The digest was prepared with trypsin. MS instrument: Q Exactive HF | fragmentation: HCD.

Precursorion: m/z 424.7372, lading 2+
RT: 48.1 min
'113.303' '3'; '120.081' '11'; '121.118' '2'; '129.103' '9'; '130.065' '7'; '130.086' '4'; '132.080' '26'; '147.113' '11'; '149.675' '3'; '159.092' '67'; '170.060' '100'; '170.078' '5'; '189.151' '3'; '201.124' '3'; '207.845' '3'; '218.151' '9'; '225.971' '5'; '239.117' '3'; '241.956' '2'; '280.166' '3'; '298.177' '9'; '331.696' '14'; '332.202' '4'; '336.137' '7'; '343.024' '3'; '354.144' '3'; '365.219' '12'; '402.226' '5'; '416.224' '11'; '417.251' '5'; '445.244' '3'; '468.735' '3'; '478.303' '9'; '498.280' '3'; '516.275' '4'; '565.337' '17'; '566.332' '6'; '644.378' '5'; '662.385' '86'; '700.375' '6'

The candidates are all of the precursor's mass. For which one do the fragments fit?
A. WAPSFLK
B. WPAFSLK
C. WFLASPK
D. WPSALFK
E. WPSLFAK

The answer is E.

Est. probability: 99%
Marked peaks:
* 662.39 = y6
* 159.09 = W immonium
* 565.34 = y5
* 331.70 = y6++
* 365.22 = y3
* 147.11 = y1
* 120.08 = F immonium
* 416.22 = precursor-NH3++
* 129.10 = y1-H2O
* 478.30 = y4
* 218.15 = y2
* 298.18 = internal PSL
* 644.38 = y6-H2O
* 130.09 = y1-NH3
* 280.17 = internal PSL-H2O
* 445.24 = internal PSLF
* 201.12 = y2-NH3